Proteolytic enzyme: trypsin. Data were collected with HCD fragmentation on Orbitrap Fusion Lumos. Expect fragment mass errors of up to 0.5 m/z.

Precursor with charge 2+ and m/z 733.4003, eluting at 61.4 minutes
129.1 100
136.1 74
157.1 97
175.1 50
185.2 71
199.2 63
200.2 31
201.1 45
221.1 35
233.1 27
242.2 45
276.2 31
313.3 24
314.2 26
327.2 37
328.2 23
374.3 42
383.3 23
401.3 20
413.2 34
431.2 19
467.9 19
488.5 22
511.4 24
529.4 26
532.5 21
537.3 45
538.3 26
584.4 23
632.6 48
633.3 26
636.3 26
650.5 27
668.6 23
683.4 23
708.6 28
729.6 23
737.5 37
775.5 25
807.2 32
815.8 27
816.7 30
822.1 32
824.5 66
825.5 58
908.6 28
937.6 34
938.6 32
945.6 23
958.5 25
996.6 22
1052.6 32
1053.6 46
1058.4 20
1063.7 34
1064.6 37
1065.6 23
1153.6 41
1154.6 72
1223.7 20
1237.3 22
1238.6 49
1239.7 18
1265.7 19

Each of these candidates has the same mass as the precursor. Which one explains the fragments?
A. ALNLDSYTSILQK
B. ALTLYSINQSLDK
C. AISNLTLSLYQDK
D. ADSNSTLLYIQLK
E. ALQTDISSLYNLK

Best fit: E
b and y ions with a match: 2 for A, 1 for B, 1 for C, 0 for D and 14 for E.

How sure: 99%
Fragment matches:
  374.3 y3 +NLK
  537.3 y4 +Y
  650.5 y5 +L
  737.5 y6 +S
  824.5 y7 +S
  937.6 y8 +I
  1052.6 y9 +D
  1153.6 y10 +T
  185.2 b2 +AL
  313.3 b3 +Q
  529.4 b5 +TD
  129.1 y1-H2O
  242.2 y2-H2O
  511.4 b5-H2O
  157.1 a2
  136.1 imm. Y